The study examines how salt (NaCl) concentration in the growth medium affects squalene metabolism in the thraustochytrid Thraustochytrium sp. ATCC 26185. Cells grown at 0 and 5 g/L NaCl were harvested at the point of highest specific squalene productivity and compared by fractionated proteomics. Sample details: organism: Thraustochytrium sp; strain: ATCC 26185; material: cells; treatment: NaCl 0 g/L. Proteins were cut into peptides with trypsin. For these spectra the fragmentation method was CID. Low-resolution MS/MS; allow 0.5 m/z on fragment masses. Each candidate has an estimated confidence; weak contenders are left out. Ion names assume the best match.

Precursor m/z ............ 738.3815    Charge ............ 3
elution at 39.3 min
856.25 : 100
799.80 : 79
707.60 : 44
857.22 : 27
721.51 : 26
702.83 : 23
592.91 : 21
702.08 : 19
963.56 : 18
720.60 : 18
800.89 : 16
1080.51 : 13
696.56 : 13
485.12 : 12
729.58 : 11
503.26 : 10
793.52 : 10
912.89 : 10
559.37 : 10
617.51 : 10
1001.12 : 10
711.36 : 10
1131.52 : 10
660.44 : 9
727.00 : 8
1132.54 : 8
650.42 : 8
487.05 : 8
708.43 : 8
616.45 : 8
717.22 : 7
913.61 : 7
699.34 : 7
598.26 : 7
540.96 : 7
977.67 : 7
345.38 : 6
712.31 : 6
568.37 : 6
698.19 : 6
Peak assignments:
y9(2+) 487.05
y11(2+) +PD 592.91
y12(2+) +D 650.42
y13(2+) +N 707.60
y15(2+) +LA 799.80
y16(2+) +I 856.25
y17(2+) +L 912.89
b5 503.26
b6 +I 616.45
b7 +L 729.58
Assignment: AGC[Carbamidomethyl]TLILANDPDADRLAVAEK
Conf.: 90%
Precursor error: +3.1 ppm | Matched intensity: 46% | Bond coverage: 8 of 20 | Precursor neutral mass: 2212.123 Da | Termini: one end was not made by the enzyme | Residues whose order the peaks leave open: A1-T4, P11-D12, A13-K21